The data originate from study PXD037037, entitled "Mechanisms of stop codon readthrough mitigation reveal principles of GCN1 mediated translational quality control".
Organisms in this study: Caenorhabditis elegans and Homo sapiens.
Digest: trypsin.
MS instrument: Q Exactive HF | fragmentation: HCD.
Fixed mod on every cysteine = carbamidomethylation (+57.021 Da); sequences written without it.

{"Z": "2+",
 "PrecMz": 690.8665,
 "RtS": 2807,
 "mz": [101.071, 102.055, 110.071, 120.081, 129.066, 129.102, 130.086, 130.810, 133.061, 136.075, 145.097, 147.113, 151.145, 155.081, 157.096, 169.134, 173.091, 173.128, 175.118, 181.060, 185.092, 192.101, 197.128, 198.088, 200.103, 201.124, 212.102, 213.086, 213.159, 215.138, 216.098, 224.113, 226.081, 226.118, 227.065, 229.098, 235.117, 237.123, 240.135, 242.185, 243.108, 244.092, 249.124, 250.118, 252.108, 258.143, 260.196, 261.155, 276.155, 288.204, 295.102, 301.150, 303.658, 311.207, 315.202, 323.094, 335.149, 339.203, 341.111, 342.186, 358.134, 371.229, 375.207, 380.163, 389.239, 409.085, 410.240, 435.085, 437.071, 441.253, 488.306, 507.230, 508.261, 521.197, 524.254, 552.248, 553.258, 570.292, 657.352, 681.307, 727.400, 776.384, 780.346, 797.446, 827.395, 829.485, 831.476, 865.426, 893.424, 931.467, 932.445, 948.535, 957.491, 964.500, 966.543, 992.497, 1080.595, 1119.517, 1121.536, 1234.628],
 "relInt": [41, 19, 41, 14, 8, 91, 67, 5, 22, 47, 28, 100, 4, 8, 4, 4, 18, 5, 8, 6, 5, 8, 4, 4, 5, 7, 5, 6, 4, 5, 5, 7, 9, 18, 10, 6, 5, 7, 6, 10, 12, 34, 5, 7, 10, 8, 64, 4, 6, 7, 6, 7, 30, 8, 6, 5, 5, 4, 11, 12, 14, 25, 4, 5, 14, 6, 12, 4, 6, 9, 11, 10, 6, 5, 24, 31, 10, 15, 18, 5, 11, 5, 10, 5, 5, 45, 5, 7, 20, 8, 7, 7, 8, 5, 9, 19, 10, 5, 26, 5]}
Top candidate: TAQNHPMLVELK
Confidence in the match: confident
Modified residues: none
Molecular formula: C60H101N17O18S
Intensity explained: 61%
Cleavages seen: 9 of 11
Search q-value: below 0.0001
Stretches of unproven order: T1-A2, P6-M7
Annotation: 101.071 is immonium Q; 102.055 is immonium E; 110.071 is immonium H; 129.102 is y1-H2O+; 130.086 is y1-NH3+; 145.097 is a2+; 147.113 is y1+; 155.081 is b2-H2O+; 173.091 is b2+; 200.103 is internal AQ; 213.159 is internal LV; 224.113 is internal NH-CO; 229.098 is internal PM; 235.117 is internal HP; 242.185 is y2-H2O+; 243.108 is internal QN; 252.108 is internal NH; 260.196 is y2+; 301.150 is b3+; 342.186 is internal PML; 371.229 is y3-H2O+; 389.239 is y3+; 441.253 is internal PMLV; 488.306 is y4+; 524.254 is a5+; 552.248 is b5+; 570.292 is internal PMLVE; 780.346 is b7+; 829.485 is y7+; 893.424 is b8+; 948.535 is y8-H2O+; 964.500 is a9+; 966.543 is y8+; 992.497 is b9+; 1080.595 is y9+; 1121.536 is b10+; 1234.628 is b11+